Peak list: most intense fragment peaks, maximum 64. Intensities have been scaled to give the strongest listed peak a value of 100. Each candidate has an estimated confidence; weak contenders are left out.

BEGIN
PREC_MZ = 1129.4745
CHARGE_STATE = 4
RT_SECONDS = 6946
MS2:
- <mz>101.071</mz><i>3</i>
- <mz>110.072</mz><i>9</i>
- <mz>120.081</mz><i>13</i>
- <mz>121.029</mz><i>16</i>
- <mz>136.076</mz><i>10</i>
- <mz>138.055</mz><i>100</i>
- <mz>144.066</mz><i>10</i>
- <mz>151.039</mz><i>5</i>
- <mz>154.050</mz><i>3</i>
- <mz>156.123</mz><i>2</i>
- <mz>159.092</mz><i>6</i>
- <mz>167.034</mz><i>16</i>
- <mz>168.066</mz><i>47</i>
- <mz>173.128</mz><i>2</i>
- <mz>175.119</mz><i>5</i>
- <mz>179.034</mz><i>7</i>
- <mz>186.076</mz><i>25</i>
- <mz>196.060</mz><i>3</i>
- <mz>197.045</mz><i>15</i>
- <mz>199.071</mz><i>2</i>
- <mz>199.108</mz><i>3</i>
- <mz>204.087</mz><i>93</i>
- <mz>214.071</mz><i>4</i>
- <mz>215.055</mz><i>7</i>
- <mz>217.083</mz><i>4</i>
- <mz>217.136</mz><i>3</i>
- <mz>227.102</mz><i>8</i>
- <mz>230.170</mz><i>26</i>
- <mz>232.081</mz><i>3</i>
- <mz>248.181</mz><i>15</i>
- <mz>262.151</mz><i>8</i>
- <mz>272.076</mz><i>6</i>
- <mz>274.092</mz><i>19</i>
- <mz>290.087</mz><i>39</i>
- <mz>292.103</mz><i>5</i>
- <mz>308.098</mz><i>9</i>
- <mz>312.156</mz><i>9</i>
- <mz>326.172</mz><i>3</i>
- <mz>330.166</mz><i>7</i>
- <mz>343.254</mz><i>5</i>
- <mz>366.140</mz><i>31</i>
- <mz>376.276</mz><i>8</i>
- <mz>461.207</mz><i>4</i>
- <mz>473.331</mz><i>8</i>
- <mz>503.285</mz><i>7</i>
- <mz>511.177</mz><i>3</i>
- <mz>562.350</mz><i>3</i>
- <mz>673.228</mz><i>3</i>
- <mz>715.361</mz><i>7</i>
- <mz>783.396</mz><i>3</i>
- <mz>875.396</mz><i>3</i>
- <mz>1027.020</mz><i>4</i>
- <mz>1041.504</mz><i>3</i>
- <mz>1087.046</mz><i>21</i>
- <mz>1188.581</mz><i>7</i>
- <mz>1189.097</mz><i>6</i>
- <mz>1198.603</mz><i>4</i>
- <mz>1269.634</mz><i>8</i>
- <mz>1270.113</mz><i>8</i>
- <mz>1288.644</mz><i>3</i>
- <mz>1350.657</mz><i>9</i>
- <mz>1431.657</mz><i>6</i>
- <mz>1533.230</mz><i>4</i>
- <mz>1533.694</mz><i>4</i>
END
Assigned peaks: 175.119 is y1 +R, 262.151 is y2 +S, 343.254 is b1 +(+229.16)-L, 503.285 is b2 +C(+57.02), 715.361 is b4 +PD, 875.396 is b5 +C(+57.02), 1198.603 is b8 +PLL, 138.055 is ox HexNAc fragment, 144.066 is ox HexNAc fragment, 168.066 is ox HexNAc-2H2O, 186.076 is ox HexNAc-H2O, 204.087 is ox HexNAc, 274.092 is ox NeuAc-H2O, 290.087 is ox NeuGc-H2O, 292.103 is ox NeuAc, 308.098 is ox NeuGc, 366.140 is ox HexHexNAc, 1087.046 is Y1 2+, 1188.581 is Y2 2+, 1431.657 is Y5 2+, 230.170 is whole tag
Candidates, best first:
1. (+229.16)-LC(+57.02)PDC(+57.02)PLLAPLN(+2544.87)DSR: highly likely
Chemical formula: C177[13C]4H297N28[15N]O98S2 | Calculated mass: 4513.8694 Da | Precursor mass error: -0.1 ppm | Bonds covered: 7 of 14 | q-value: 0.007 | Order not fixed by the main ion series: P3-D4, P6-L8, A9-D13

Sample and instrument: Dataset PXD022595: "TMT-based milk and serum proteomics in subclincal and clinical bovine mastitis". The sample originates from Bos taurus. Naturally occurring bovine mastitis was studied by quantifying milk and serum proteome changes in healthy cows, cows with subclinical mastitis and cows with clinical mastitis. Samples from individual cows were TMT sixplex labelled together with a pooled internal standard and analysed by shotgun LC-MS/MS; these runs are the serum sets. Protein cleavage by trypsin. Measured on Q Exactive.